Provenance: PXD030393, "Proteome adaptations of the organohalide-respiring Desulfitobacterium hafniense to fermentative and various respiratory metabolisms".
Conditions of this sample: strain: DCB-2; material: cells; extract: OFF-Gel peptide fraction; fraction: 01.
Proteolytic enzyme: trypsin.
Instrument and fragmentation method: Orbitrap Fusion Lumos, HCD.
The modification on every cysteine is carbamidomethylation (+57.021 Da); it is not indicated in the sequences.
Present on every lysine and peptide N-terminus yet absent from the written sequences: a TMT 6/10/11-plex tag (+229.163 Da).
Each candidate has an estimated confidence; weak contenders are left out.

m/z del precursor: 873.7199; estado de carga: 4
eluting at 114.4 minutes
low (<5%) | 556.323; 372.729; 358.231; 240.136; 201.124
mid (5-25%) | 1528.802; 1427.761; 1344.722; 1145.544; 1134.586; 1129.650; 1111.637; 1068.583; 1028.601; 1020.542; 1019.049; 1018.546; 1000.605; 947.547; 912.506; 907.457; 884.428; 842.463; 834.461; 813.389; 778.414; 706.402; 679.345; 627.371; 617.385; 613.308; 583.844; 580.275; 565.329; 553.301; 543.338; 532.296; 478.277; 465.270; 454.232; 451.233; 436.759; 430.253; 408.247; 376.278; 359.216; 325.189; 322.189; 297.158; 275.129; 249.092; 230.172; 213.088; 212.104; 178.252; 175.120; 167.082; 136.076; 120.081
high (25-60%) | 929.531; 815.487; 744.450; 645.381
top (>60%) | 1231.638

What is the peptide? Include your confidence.
EAIYQIFENEKPDVIVNFAAESHVDR 0.99

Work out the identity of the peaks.
175.12 [y1], 613.31 [y5], 813.39 [y7], 884.43 [y8], 1145.54 [y10], 679.35 [y12++], 359.22 [b1], 430.25 [b2], 543.34 [b3], 706.40 [b4], 834.46 [b5], 947.55 [b6], 912.51 [b11++], 1018.55 [b13++], 929.53 [b6-H2O], 120.08 [immonium F], 136.08 [immonium Y], 230.17 [cleaved tag], 1019.05 [b13++ 13C]

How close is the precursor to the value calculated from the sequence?
The calculated m/z comes out at 873.7107, for an error of +10.5 ppm.

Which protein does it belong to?
dTDP-glucose 4,6-dehydratase (Dhaf_4468, B8FVR9), residues 64 to 89.